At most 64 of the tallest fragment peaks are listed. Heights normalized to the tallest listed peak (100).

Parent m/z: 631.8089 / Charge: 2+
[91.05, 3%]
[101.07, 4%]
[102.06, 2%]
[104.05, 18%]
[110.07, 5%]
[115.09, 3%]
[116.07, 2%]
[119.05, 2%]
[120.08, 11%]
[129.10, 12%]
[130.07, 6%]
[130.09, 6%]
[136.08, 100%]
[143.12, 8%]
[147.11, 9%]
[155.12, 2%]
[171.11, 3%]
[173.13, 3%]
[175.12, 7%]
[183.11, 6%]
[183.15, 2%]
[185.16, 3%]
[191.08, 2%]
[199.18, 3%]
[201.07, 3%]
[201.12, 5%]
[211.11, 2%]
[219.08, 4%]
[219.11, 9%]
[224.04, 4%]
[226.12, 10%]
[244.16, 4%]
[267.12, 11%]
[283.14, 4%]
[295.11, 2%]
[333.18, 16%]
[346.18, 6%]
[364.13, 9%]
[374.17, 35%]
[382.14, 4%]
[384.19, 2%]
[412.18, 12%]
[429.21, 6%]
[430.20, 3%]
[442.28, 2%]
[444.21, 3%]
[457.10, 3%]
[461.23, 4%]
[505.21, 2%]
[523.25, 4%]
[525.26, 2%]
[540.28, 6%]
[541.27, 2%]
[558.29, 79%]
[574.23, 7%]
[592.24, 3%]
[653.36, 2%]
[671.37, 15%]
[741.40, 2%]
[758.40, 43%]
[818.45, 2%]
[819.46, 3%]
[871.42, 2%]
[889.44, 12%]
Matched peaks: 147.11 y1 +K, 333.18 y3 +GE, 461.23 y4 +Q, 558.29 y5 +P, 671.37 y6 +L, 758.40 y7 +S, 889.44 y8 +M, 211.11 b2 +[Gln->pyro-Glu]-QV, 374.17 b3 +Y, 505.21 b4 +M, 592.24 b5 +S, 129.10 y1-H2O, 130.09 y1-NH3, 444.21 y4-NH3, 540.28 y5-H2O, 541.27 y5-NH3, 653.36 y6-H2O, 871.42 y8-H2O, 574.23 b5-H2O, 183.11 a2, 346.18 a3, 173.13 internal SL-CO, 191.08 internal MS-CO, 201.07 internal MS-H2O, 201.12 internal SL, 219.08 internal MS, 226.12 internal PQ, 267.12 internal YM-CO, 283.14 internal PQG, 295.11 internal YM, 364.13 internal YMS-H2O, 382.14 internal YMS, 412.18 internal PQGE, 101.07 imm(Q), 102.06 imm(E), 104.05 imm(M), 136.08 imm(Y)
Rank 1: [Gln->pyro-Glu]-QVYMSLPQGEK
Probability: 99%
PTMs: cyclisation to pyroglutamate on the N-terminus | Elemental formula: C56H87N13O18S | Theoretical neutral mass: 1261.6013 Da | Intensity explained: 82% | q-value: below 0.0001 | Protein: Glutamine synthetase (GLUL, P15104) | Protein positions: 15-25

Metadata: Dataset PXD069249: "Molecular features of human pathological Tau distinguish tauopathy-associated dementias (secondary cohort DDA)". This sample is of Homo sapiens origin. Brain homogenised, sarkosyl-insoluble fraction isolated, FASP digestion with trypsin, C18 desalting; nanoLC (120 min gradient, C18) on Q Exactive, label-free DDA with HCD. Enzyme used for proteolysis: trypsin. The instrument was Q Exactive HF, and the fragmentation method was HCD.